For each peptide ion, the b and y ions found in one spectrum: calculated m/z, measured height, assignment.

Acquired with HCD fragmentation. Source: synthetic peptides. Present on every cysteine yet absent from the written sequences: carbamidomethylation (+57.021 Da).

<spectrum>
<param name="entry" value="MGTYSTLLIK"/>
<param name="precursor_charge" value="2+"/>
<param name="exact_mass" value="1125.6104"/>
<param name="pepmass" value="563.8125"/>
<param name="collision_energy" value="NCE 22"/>
<mzs>995.577 674.445 837.508 938.556 290.117 189.069 469.781 147.113 587.413 260.197 373.281 453.180 867.428 486.365 980.512 498.292 419.258 540.212 754.344</mzs>
<intensities>1.00 0.84 0.70 0.49 0.48 0.44 0.32 0.26 0.17 0.16 0.10 0.09 0.07 0.06 0.06 0.05 0.03 0.03 0.03</intensities>
<ann>"y9" "y6" "y7" "y8" "b3" "b2" "y8++" "y1" "y5" "y2" "y3" "b4" "b8" "y4" "b9" "y9++" "y7++" "b5" "b7"</ann>
</spectrum>

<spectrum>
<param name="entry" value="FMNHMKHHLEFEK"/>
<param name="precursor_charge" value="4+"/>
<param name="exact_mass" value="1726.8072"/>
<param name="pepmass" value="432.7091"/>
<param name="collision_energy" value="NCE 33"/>
<mzs>147.113 401.708 527.587 665.350 423.224 483.907 552.266 445.892 668.335 470.238 802.409 599.805 653.303 276.155 939.468 725.356 532.239 588.781 1067.563 726.837 355.162 279.116 530.218 212.116 400.206 1198.604</mzs>
<intensities>1.00 0.88 0.68 0.61 0.49 0.49 0.49 0.45 0.39 0.37 0.36 0.31 0.28 0.25 0.17 0.15 0.09 0.09 0.07 0.06 0.05 0.04 0.04 0.03 0.03 0.03</intensities>
<ann>"y1" "y6++" "y12+++" "y5" "y3" "y11+++" "y4" "y10+++" "y10++" "y7++" "y6" "y9++" "b10++" "y2" "y7" "y11++" "b8++" "b9++" "y8" "b11++" "b8+++" "b2" "b4" "y3++" "y9+++" "y9"</ann>
</spectrum>

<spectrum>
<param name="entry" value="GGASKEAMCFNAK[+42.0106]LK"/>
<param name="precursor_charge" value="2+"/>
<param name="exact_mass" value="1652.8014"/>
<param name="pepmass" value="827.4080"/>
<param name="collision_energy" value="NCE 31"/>
<mzs>1124.559 1253.602 1053.522 922.482 430.302 530.257 260.197 691.352 601.294 762.451 147.113 273.119 501.340 615.382 732.334 1224.514 734.868 186.087 1381.697 401.214 1394.619 892.365 612.760 1153.476 1507.703</mzs>
<intensities>1.00 0.92 0.64 0.62 0.52 0.46 0.35 0.35 0.33 0.33 0.31 0.25 0.25 0.25 0.22 0.21 0.20 0.17 0.17 0.16 0.13 0.06 0.05 0.04 0.04</intensities>
<ann>"y9" "y10" "y8" "y7" "y3" "b6" "y2" "y11++" "b7" "y6" "y1" "b4" "y4" "y5" "b8" "b12" "y12++" "b3" "y11" "b5" "b13" "b9" "b12++" "b11" "b14"</ann>
</spectrum>

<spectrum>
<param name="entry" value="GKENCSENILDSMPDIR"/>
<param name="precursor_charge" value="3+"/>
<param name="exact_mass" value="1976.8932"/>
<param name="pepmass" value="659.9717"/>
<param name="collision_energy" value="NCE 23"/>
<mzs>833.382 500.283 946.466 718.355 516.724 1032.442 919.357 288.203 573.266 631.323 674.296 630.780 460.182 250.645 473.737 739.816 186.124 805.315 175.119 589.240 1145.526</mzs>
<intensities>1.00 0.98 0.42 0.40 0.35 0.33 0.28 0.22 0.18 0.18 0.17 0.12 0.11 0.08 0.08 0.07 0.06 0.06 0.04 0.04 0.02</intensities>
<ann>"y7" "y4" "y8" "y6" "b9++" "b9" "b8" "y2" "b10++" "y5" "b12++" "b11++" "b8++" "y4++" "y8++" "b13++" "b2" "b7" "y1" "b5" "b10"</ann>
</spectrum>

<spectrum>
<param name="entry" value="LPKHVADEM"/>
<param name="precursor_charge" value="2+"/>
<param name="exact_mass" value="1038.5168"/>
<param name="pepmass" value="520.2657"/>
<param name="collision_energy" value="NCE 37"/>
<mzs>150.058 463.724 926.440 761.430 701.292 575.366 829.387 381.219 279.101 890.473 646.404 339.239 211.144 476.298 445.740 394.128 465.165 564.233 288.187 323.705</mzs>
<intensities>1.00 0.37 0.35 0.27 0.24 0.21 0.19 0.17 0.15 0.15 0.14 0.13 0.10 0.09 0.08 0.04 0.04 0.03 0.02 0.02</intensities>
<ann>"y1" "y8++" "y8" "b7" "y6" "b5" "y7" "b7++" "y2" "b8" "b6" "b3" "b2" "b4" "b8++" "y3" "y4" "y5" "b5++" "b6++"</ann>
</spectrum>

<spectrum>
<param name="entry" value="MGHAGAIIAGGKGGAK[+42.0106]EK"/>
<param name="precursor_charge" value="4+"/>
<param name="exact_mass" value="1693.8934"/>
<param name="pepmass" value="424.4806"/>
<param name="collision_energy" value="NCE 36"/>
<mzs>631.341 525.224 472.762 437.243 638.308 326.128 446.261 147.113 408.732 380.222 574.320 873.479 276.155 454.187 397.165 517.298 816.457 944.516 529.304 759.436 751.392</mzs>
<intensities>1.00 0.71 0.58 0.45 0.42 0.19 0.18 0.17 0.15 0.14 0.14 0.12 0.11 0.11 0.10 0.07 0.07 0.07 0.06 0.05 0.02</intensities>
<ann>"y6" "b6" "y10++" "y9++" "b7" "b3" "y3" "y1" "y8++" "y7++" "y5" "y9" "y2" "b5" "b4" "y4" "y8" "y10" "y11++" "y7" "b8"</ann>
</spectrum>

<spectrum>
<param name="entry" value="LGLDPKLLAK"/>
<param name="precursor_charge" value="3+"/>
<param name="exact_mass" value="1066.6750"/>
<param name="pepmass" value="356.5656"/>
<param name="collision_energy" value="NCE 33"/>
<mzs>335.237 171.113 444.318 147.113 572.413 218.150 669.466 331.234 399.224 784.493 284.197 624.372 737.456 477.803</mzs>
<intensities>1.00 0.84 0.82 0.68 0.67 0.63 0.59 0.51 0.20 0.15 0.14 0.10 0.08 0.03</intensities>
<ann>"y6++" "b2" "y4" "y1" "y5" "y2" "y6" "y3" "b4" "y7" "b3" "b6" "b7" "y9++"</ann>
</spectrum>

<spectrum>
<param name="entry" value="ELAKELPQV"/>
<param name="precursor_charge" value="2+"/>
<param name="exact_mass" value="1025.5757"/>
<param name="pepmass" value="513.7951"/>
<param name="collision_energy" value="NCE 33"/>
<mzs>343.198 684.393 442.266 118.086 784.456 243.134 571.309 246.145 781.445 909.504 713.419 456.282 314.171 391.226</mzs>
<intensities>1.00 0.68 0.47 0.43 0.30 0.28 0.26 0.19 0.19 0.15 0.09 0.06 0.04 0.02</intensities>
<ann>"y3" "b6" "b4" "y1" "y7" "b2" "b5" "y2" "b7" "b8" "y6" "y4" "b3" "b7++"</ann>
</spectrum>

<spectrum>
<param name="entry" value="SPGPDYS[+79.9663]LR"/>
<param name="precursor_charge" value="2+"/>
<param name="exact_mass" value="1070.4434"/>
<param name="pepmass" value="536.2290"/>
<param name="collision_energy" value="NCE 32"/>
<mzs>185.092 288.203 887.366 242.114 175.119 492.713 415.676 830.344 618.265 455.201</mzs>
<intensities>1.00 0.67 0.65 0.62 0.61 0.56 0.43 0.33 0.20 0.09</intensities>
<ann>"b2" "y2" "y7" "b3" "y1" "y8++" "y6++" "y6" "y4" "y3"</ann>
</spectrum>

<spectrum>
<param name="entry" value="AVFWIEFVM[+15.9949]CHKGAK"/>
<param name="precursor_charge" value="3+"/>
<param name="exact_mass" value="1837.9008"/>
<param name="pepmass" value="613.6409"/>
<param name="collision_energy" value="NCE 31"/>
<mzs>668.331 761.371 834.905 611.789 171.113 547.268 275.171 147.113 318.181 847.391 1093.528 700.356 1222.571 946.460 403.266 473.733 1335.655 504.261 540.325 617.345 884.439 424.199 893.456</mzs>
<intensities>1.00 0.55 0.55 0.45 0.44 0.23 0.16 0.14 0.14 0.14 0.14 0.13 0.12 0.11 0.08 0.07 0.07 0.06 0.06 0.04 0.04 0.03 0.02</intensities>
<ann>"y11++" "y12++" "y13++" "y10++" "b2" "y9++" "y3" "y1" "b3" "y7" "y9" "y6" "y10" "y8" "y4" "y8++" "y11" "b4" "y5" "b5" "y14++" "y7++" "b7"</ann>
</spectrum>

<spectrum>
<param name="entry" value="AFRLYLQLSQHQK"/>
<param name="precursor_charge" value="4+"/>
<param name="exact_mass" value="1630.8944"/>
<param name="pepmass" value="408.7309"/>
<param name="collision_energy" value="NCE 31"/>
<mzs>651.361 627.321 740.405 412.230 375.214 488.298 314.164 370.706 147.113 764.445 275.171 540.289 491.277 188.111 219.113 868.464 892.504 326.184 434.735 520.960</mzs>
<intensities>1.00 0.95 0.61 0.52 0.47 0.38 0.30 0.27 0.20 0.20 0.19 0.11 0.08 0.06 0.06 0.06 0.06 0.03 0.03 0.03</intensities>
<ann>"b5" "y5" "y6" "y3" "b3" "b4" "y5++" "y6++" "y1" "b6" "y2" "y4" "y8++" "b3++" "b2" "y7" "b7" "b5++" "y7++" "y12+++"</ann>
</spectrum>

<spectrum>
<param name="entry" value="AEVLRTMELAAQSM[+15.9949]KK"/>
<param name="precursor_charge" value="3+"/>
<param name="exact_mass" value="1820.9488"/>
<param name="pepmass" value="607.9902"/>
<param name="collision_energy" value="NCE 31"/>
<mzs>930.471 147.113 811.442 708.371 779.408 201.087 465.739 509.275 522.281 637.334 354.689 390.208 761.908 1043.555 1114.593 300.155 446.750 705.366 801.429 875.963 892.492 275.208 557.800 670.388</mzs>
<intensities>1.00 0.76 0.76 0.71 0.65 0.59 0.35 0.35 0.35 0.35 0.29 0.29 0.29 0.29 0.24 0.18 0.18 0.18 0.18 0.18 0.18 0.12 0.12 0.12</intensities>
<ann>"b8" "y1" "y14++" "y6" "y7" "b2" "b8++" "y4" "b9++" "y5" "y6++" "y7++" "y13++" "b9" "b10" "b3" "y8++" "y12++" "b7" "y15++" "y8" "y2" "b10++" "b6"</ann>
</spectrum>

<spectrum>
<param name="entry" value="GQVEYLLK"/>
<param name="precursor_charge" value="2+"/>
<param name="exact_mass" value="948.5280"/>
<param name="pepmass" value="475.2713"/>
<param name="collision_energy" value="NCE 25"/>
<mzs>764.455 186.087 665.387 536.344 260.197 147.113 285.156 373.281 382.731 446.761</mzs>
<intensities>1.00 0.71 0.45 0.15 0.10 0.09 0.08 0.06 0.03 0.01</intensities>
<ann>"y6" "b2" "y5" "y4" "y2" "y1" "b3" "y3" "y6++" "y7++"</ann>
</spectrum>